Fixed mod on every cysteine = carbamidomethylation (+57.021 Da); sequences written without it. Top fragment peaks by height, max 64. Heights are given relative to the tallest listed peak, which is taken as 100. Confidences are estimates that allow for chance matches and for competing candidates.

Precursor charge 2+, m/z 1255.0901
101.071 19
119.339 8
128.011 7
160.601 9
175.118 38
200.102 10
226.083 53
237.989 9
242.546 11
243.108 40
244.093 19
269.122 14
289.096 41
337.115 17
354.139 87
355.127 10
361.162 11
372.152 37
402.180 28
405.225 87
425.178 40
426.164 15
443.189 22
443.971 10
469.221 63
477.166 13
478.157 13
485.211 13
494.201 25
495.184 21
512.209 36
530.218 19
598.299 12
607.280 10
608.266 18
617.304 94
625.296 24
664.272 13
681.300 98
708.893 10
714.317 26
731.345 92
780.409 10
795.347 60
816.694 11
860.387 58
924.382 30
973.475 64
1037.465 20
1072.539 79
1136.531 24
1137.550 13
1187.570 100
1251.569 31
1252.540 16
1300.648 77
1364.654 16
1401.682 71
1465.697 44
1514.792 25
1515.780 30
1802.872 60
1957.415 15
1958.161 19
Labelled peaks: imm. Q 101.071 | y1 175.118 | b2-H2O 226.083 | b2 244.093 | b3-H2O 354.139 | b3-NH3 355.127 | b3 372.152 | ICQ internal 402.180 | y3-CH4SO 405.225 | b4-H2O 425.178 | b4-NH3 426.164 | b4 443.189 | y3 469.221 | b5-H2O 512.209 | b5 530.218 | y5-CH4SO 617.304 | b6-H2O 625.296 | y5-NH3 664.272 | y5 681.300 | y6-CH4SO 731.345 | y6 795.347 | y7-CH4SO 860.387 | y7 924.382 | y8-CH4SO 973.475 | y8 1037.465 | y9-CH4SO 1072.539 | y9 1136.531 | y10-CH4SO 1187.570 | y10 1251.569 | y11-CH4SO 1300.648 | y11 1364.654 | y12 1465.697 | y15-CH4SO 1802.872
Assignment: ENQASICQLTLDVLENPDFM(+15.99)R
Probability correct: 99%
Other possibilities: -
Modifications: oxidation on M20 | Formula: C105H169N29O38S2 | Precursor mass error: +1.3 ppm | Matched intensity: 74% | Precursor neutral mass: 2508.166 Da | Order not shown by the fragments: E1-N2, I6-L9, P17-D18, F19-M20

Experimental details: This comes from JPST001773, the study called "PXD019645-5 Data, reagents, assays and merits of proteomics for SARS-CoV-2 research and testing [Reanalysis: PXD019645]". Protease used: trypsin. The instrument used was Orbitrap Fusion Lumos.